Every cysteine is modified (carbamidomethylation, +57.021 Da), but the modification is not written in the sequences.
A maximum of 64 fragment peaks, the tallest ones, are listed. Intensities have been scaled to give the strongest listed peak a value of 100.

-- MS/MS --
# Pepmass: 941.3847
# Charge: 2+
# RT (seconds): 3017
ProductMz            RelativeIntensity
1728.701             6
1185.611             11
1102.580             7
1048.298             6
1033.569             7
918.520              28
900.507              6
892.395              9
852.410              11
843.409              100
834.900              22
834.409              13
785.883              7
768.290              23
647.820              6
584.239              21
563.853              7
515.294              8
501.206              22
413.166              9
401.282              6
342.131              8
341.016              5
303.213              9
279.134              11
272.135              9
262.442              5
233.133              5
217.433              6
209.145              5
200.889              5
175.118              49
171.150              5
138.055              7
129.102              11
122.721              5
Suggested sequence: DRGGDT[Phospho]S[Phospho]DTESSIIIR [0.80]
Measured neutral mass: 1880.755 Da
Interpreted peaks: 175.118 (y1), 401.282 (y3), 918.520 (y8), 1033.569 (y9), 272.135 (b2), 501.206 (b5), 900.507 (y8-H2O), 1102.580 (y10-H3PO4), 768.290 (y13-H2O²⁺), 584.239 (b6-H3PO4), 892.395 (precursor-H3PO4²⁺)

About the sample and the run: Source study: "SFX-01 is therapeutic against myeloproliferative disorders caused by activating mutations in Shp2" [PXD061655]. Organism(s): Mus musculus. CD11b+ bone marrow cells lysed in 8 M urea with phosphatase inhibitors; 110 µg protein trypsin-digested; desalting and TiO2 phosphopeptide enrichment on AssayMAP Bravo; nanoLC (60 min gradient) on Q Exactive Plus, data-dependent top15. The sample: material: CD11b+ myeloid bone marrow cells; genotype: Ptpn11 D61G heterozygous; time: 2 h; medium: serum-free medium; extract: TiO2-enriched phosphopeptides. Digestion enzyme: trypsin.